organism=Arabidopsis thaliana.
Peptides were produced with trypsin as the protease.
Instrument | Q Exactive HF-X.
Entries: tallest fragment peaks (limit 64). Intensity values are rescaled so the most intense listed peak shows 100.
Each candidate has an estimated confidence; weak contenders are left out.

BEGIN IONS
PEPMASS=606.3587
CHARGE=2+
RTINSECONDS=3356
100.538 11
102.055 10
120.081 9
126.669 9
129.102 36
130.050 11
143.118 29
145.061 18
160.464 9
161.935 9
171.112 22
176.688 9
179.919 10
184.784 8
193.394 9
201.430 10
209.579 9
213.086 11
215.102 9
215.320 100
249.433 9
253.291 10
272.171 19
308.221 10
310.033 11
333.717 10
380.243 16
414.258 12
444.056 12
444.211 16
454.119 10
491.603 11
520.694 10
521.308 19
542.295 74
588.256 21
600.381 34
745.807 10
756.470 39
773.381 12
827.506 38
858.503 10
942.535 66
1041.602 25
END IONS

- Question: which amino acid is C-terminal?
  Arginine (R)

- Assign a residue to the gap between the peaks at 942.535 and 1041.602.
  The spacing comes out at 99.067. That corresponds to valine (V), residue mass 99.068.

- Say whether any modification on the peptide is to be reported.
  No, there is none to report.

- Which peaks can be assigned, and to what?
  272.171 = y2 +PR | 600.381 = y5 +TKV | 756.470 = y7 +GV | 827.506 = y8 +A | 414.258 = y8 2+ | 942.535 = y9 +D | 1041.602 = y10 +V | 521.308 = y10 2+ | 171.112 = b2 +GL | 143.118 = a2

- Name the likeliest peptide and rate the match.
  1. GLVDAGVTKVPR (0.99)

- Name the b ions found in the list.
  b2.